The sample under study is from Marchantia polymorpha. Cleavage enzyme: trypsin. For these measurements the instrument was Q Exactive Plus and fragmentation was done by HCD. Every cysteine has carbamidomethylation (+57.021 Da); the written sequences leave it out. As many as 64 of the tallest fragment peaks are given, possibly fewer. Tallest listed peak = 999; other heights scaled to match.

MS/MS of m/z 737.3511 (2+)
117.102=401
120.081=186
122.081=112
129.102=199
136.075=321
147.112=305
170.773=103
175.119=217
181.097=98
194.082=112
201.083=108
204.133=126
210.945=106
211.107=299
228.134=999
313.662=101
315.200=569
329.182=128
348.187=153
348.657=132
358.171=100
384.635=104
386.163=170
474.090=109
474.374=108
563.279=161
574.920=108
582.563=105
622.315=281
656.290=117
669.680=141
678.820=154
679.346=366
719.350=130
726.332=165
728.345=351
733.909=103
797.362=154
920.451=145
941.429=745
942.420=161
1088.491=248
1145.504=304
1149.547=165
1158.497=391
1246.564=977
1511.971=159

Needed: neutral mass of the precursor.
1472.688 Da = 2 × (m/z − 1.00728).

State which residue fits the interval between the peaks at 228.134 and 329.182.
The two peaks differ by 101.048; this matches threonine (T), residue mass 101.048.

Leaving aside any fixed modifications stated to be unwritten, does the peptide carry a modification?
No reportable modification.

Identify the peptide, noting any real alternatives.
VQTGFGSAYNTGSGK
Reliability: 99%

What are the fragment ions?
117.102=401 [?]
120.081=186 [imm F]
122.081=112 [?]
129.102=199 [y1-H2O]
136.075=321 [imm Y]
147.112=305 [y1]
170.773=103 [?]
175.119=217 [?]
181.097=98 [?]
194.082=112 [?]
201.083=108 [?]
204.133=126 [y2]
210.945=106 [?]
211.107=299 [b2-NH3]
228.134=999 [b2]
313.662=101 [?]
315.200=569 [?]
329.182=128 [b3]
348.187=153 [y4]
348.657=132 [?]
358.171=100 [?]
384.635=104 [?]
386.163=170 [?]
474.090=109 [?]
474.374=108 [?]
563.279=161 [y6]
574.920=108 [?]
582.563=105 [?]
622.315=281 [?]
656.290=117 [?]
669.680=141 [?]
678.820=154 [?]
679.346=366 [?]
719.350=130 [?]
726.332=165 [y7]
728.345=351 [p-H2O^2+]
733.909=103 [?]
797.362=154 [?]
920.451=145 [?]
941.429=745 [y10]
942.420=161 [?]
1088.491=248 [y11]
1145.504=304 [?]
1149.547=165 [?]
1158.497=391 [?]
1246.564=977 [y13]
1511.971=159 [?]

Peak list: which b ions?
b2 and b3.

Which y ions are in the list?
y1, y2, y4, y6, y7, y10, y11 and y13.

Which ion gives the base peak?
That peak, m/z 228.134, is b2: the first 2 residues (VQ), charge 1+.